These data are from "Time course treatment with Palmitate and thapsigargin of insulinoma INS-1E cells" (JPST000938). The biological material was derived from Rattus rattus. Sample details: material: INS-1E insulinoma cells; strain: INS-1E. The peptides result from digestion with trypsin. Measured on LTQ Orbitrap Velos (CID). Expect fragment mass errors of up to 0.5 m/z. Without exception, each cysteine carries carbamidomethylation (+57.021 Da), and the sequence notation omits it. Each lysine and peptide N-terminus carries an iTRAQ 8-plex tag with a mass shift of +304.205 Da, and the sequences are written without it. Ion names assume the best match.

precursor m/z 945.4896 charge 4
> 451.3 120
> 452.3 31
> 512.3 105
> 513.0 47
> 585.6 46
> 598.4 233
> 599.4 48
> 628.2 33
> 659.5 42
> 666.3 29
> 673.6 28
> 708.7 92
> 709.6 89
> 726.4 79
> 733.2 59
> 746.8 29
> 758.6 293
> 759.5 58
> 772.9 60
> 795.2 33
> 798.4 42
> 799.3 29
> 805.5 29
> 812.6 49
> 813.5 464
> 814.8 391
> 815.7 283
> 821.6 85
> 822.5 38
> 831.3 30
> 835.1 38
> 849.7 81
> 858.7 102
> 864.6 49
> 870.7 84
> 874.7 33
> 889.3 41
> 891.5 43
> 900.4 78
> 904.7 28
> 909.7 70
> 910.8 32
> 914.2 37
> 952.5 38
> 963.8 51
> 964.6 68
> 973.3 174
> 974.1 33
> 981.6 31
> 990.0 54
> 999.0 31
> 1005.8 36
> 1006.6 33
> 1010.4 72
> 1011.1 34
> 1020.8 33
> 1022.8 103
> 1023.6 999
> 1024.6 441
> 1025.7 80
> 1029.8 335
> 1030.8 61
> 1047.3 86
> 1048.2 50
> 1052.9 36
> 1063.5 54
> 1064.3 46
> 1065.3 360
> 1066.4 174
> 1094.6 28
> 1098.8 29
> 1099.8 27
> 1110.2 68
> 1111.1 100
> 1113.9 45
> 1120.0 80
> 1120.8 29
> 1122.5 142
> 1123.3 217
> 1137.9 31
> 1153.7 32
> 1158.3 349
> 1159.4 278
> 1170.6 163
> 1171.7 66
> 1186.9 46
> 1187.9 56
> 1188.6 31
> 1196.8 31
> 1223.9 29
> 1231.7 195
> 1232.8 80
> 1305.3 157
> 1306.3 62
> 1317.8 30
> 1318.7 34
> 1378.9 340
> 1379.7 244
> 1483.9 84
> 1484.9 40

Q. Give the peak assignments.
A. 451.3 -> y1 | 452.3 -> y1 M+1 | 512.3 -> y6 2+ | 598.4 -> y2 | 599.4 -> y2 M+1 | 726.4 -> y3 | 758.6 -> b11 2+ | 813.5 -> y4 | 814.8 -> b12 2+ | 858.7 -> b13 2+ | 874.7 -> b5 | 973.3 -> b15 2+ or y14-H2O 2+ | 1023.6 -> y6 | 1024.6 -> y6 M+1 | 1029.8 -> b16 2+ | 1065.3 -> b17 2+ | 1122.5 -> b18 2+ | 1153.7 -> y7-NH3 | 1158.3 -> b19 2+ | 1170.6 -> y7 | 1171.7 -> y7 M+1 | 1231.7 -> b20 2+ | 1305.3 -> b21 2+ | 1317.8 -> y8 | 1378.9 -> b22 2+ | 1483.9 -> b24 2+

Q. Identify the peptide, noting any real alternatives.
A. VIDELSSCHAVLSTQLADAM(+15.99)M(+15.99)FPISQFK
Probability correct: 99%